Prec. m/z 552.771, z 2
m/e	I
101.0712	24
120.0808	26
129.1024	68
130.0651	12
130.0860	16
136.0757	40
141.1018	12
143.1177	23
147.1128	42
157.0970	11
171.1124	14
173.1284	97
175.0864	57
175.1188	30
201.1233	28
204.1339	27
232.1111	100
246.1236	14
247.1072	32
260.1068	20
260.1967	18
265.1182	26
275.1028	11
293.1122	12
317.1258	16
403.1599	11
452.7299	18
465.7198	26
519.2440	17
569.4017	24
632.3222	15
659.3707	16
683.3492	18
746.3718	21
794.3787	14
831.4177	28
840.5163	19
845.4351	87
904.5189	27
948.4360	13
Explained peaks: {"175.1188": "y(1) +R", "659.3707": "y(5)", "845.4351": "y(7) +GE", "260.1068": "b(2) +C[Carbamidomethyl]V", "317.1258": "b(3) +G", "232.1111": "a(2)"}
Putative peptide: C[Carbamidomethyl]VGELLEER [95%]
Formula: C45H77N13O17S; Theoretical neutral mass: 1103.5281 Da; Matched intensity: 24%; Bonds covered: 4 of 8; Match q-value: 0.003; Cleavage: one end was not made by the enzyme; Order not fixed by the main ion series: C1-V2, L5-E8

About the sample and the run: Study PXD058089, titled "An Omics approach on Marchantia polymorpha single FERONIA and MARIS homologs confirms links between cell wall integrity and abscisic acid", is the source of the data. In terms of species, the sample is from Marchantia polymorpha. Sample details: run type: fraction series; material: thallus with rhizoids; pooled conditions: Tak-1, Tak-2, Mpfer-1, Mpmri-1; extract: strong cation exchange fractionation; fraction: SCX fraction 7. Digest: trypsin. Spectra were recorded on Q Exactive Plus using HCD fragmentation.